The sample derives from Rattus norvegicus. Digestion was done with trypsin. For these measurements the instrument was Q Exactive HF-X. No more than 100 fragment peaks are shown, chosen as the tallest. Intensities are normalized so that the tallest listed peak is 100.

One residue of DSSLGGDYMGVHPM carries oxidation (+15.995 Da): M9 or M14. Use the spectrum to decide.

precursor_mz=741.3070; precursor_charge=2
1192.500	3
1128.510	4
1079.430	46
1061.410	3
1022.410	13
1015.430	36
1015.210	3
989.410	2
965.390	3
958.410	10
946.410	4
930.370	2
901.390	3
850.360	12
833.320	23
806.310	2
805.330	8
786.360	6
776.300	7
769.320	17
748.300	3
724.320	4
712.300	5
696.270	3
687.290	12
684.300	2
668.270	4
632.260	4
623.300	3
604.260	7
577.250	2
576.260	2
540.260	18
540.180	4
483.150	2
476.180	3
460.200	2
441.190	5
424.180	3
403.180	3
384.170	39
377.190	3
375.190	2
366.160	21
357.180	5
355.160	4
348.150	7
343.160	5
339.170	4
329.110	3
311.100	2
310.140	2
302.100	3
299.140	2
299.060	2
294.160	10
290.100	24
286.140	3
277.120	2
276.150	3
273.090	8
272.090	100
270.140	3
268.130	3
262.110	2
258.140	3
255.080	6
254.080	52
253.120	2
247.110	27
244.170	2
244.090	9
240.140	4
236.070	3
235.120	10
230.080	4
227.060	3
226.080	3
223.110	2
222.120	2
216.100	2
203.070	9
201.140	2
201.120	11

Modification site M9, peptide DSSLGGDYM(ox)GVHPM. What is seen for y2 at 247.110, y3 at 384.170 and y5 at 540.260 fits M9 and does not fit M14.

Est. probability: 0.99
Fragment assignments:
247.11,y2
384.17,y3
540.26,y5
687.29,y6
850.36,y7
965.39,y8
1022.41,y9
1079.43,y10
1192.50,y11
203.07,b2
290.10,b3
403.18,b4
460.20,b5
632.26,b7
366.16,y3-H2O
623.30,y6-CH4SO
786.36,y7-CH4SO
901.39,y8-CH4SO
958.41,y9-CH4SO
1015.43,y10-CH4SO
1061.41,y10-H2O
1128.51,y11-CH4SO
272.09,b3-H2O
375.19,a4
604.26,a7
235.12,internal HP
343.16,internal LGGD
441.19,internal M(ox)GVH